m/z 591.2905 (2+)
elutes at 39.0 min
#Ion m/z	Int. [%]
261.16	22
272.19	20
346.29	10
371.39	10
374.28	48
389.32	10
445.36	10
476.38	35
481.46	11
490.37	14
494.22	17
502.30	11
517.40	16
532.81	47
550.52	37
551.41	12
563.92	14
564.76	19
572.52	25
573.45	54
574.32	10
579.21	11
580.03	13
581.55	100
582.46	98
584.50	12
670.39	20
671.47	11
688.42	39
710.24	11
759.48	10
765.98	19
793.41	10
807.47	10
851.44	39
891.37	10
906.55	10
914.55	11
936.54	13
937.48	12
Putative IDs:
1. DSQYGELIEK, probability 99%
Mods: none | Precursor mass error: +4.5 ppm | Backbone bonds with an ion: 6 of 9 | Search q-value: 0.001 | Protein match: UMP-CMP kinase (CMPK1, P30085) | Organism: Homo sapiens | Measured neutral mass: 1180.566 Da | Peptide ends: one end was not made by the enzyme
Peak assignments:
y_3	389.32
y_8(2+)	490.37
b_4	494.22
y_4	502.30
y_6-H2O	670.39
y_6-H2O isotope	671.47
y_6	688.42
b_7	793.41
y_7	851.44
b_8	906.55

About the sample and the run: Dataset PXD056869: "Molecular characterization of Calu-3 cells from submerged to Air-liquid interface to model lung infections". Source organism: Homo sapiens. Sample details: strain: Calu-3; material: lung epithelial cells. The proteins were cleaved with trypsin. The spectra come from LTQ Orbitrap Velos, and fragmentation was by CID. Expect fragment mass errors of up to 0.5 m/z.